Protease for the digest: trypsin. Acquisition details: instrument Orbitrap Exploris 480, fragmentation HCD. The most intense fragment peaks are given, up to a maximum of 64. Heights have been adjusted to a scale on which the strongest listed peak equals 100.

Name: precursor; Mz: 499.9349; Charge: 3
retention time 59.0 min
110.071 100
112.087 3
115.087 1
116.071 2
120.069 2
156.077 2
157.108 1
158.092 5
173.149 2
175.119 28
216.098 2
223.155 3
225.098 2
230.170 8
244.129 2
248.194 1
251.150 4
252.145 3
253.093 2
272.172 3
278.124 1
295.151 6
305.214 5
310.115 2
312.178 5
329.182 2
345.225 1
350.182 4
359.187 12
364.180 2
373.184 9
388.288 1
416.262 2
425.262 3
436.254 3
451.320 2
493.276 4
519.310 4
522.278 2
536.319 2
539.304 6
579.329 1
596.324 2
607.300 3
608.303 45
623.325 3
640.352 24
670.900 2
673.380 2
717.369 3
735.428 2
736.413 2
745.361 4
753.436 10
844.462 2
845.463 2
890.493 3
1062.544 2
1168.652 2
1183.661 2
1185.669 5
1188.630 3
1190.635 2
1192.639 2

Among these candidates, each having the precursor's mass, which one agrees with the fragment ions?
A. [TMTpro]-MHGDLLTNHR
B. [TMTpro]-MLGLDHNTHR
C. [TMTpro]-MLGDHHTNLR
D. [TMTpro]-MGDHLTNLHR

D; [TMTpro]-MGDHLTNLHR. b and y ions matched in the spectrum: 8 for A, 4 for B, 4 for C and 13 for D.

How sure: 99%
Fragment matches: [(175.119, "y1"), (312.178, "y2"), (425.262, "y3"), (539.304, "y4"), (640.352, "y5"), (753.436, "y6"), (890.493, "y7"), (1062.544, "y9"), (436.254, "b1"), (493.276, "b2"), (608.303, "b3"), (745.361, "b4"), (373.184, "b4++"), (157.108, "y1-H2O"), (158.092, "y1-NH3"), (295.151, "y2-NH3"), (522.278, "y4-NH3"), (623.325, "y5-NH3"), (735.428, "y6-H2O"), (736.413, "y6-NH3"), (364.180, "b4-H2O++"), (717.369, "a4"), (216.098, "int TN"), (223.155, "int HL-CO"), (225.098, "int DH-CO"), (251.150, "int HL"), (253.093, "int DH"), (310.115, "int GDH"), (329.182, "int LTN"), (110.071, "imm H"), (112.087, "imm R-NH3"), (305.214, "tag ion")]